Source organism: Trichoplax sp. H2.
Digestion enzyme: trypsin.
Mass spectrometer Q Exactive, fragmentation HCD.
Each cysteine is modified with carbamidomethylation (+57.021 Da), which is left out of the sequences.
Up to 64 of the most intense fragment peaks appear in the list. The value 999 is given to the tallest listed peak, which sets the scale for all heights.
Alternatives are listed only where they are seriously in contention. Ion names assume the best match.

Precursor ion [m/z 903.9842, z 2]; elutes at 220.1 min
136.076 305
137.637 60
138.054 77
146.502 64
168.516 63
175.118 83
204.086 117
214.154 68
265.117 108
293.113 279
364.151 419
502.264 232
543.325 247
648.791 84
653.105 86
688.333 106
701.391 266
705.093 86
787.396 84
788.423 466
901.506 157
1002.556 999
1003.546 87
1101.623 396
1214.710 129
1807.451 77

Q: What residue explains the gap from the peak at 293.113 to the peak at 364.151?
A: A difference of 71.038 is observed; it matches alanine (A), residue mass 71.037.

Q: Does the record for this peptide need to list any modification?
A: None to report.

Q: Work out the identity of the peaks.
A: {"y1": 175.118, "y5": 543.325, "y7": 701.391, "y8": 788.423, "y9": 901.506, "y10": 1002.556, "y11": 1101.623, "y12": 1214.710, "b2": 293.113, "b3": 364.151, "b7-H2O": 688.333, "b8-H2O": 787.396, "a2": 265.117, "immonium Y": 136.076}

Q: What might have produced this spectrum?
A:
#1 YEAAGTLVTLSSAPTAVR (0.99)

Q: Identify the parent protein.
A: Coatomer subunit beta (TRIADDRAFT_22765, B3RRM9, Trichoplax adhaerens), residues 263 to 280.

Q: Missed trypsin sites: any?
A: None.

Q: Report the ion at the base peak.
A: At m/z 1002.556 the ion is y10, which denotes the last 10 residues (TLSSAPTAVR), charge 1+.

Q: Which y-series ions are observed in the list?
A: y1, y5, y7, y8, y9, y10, y11 and y12.